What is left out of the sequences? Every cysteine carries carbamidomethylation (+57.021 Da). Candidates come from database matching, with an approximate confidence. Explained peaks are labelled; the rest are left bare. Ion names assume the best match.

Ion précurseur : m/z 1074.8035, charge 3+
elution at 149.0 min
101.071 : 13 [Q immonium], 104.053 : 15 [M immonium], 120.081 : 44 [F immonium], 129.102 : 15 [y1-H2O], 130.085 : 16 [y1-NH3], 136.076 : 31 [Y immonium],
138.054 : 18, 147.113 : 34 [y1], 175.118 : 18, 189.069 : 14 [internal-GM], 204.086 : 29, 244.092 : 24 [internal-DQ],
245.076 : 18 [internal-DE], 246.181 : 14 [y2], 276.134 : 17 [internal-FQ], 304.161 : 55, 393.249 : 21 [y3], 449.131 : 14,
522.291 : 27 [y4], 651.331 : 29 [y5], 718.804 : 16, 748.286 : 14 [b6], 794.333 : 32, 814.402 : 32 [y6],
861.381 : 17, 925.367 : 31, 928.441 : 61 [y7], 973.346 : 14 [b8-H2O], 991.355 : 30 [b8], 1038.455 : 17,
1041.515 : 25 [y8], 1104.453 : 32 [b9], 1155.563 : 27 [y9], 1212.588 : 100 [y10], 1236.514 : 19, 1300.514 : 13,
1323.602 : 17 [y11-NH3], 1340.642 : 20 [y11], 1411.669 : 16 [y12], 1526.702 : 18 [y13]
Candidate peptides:
  LTDEECDQLFQGMEDAQGNINYEEFVK (secure)
Calculated mass: 3221.3805 Da | Backbone bonds with an ion: 16 of 26 | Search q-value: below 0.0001 | Precursor neutral mass: 3221.389 Da

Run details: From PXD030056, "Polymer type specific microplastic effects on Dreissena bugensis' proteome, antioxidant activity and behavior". The sample originates from Dreissena rostriformis bugensis. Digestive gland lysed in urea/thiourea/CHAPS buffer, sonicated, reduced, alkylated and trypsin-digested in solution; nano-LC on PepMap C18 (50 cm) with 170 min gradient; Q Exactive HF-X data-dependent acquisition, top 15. Conditions of this sample: material: digestive gland. Protease: trypsin. Which instrument? Q Exactive HF-X.